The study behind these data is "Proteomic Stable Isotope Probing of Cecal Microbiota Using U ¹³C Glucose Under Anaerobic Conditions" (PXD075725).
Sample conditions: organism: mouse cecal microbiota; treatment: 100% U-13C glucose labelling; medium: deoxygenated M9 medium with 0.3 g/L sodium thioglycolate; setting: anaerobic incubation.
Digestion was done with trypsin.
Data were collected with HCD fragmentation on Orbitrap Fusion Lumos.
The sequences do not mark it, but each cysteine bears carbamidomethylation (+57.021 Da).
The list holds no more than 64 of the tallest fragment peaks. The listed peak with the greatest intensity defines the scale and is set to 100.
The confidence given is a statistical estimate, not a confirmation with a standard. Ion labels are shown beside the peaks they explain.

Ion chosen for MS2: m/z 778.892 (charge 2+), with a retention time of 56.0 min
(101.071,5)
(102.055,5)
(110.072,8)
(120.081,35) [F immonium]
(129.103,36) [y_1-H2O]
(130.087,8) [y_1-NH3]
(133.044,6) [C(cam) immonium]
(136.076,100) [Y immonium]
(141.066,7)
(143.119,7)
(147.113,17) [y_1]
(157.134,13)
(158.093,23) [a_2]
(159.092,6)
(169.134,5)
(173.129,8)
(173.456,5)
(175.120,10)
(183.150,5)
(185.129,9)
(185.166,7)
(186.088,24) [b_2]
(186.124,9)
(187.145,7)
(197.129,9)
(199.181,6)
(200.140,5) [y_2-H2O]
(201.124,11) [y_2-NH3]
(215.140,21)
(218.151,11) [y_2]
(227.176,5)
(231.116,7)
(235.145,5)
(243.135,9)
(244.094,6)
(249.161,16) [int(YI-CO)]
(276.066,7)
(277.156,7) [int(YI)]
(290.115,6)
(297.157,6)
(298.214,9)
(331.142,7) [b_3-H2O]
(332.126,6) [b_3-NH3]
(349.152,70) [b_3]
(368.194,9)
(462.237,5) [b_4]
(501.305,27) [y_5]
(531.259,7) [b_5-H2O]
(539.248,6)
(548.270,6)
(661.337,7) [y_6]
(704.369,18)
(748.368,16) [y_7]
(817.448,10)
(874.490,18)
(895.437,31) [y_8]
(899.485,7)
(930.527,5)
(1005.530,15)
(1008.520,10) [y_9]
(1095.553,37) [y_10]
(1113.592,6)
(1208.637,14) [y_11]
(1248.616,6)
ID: NAYISIFSCPSVAK (0.99)
Modifications: only the fixed ones
Theoretical neutral mass: 1555.7705 Da
Explained intensity: 63%
Cleavages seen: 10 of 13
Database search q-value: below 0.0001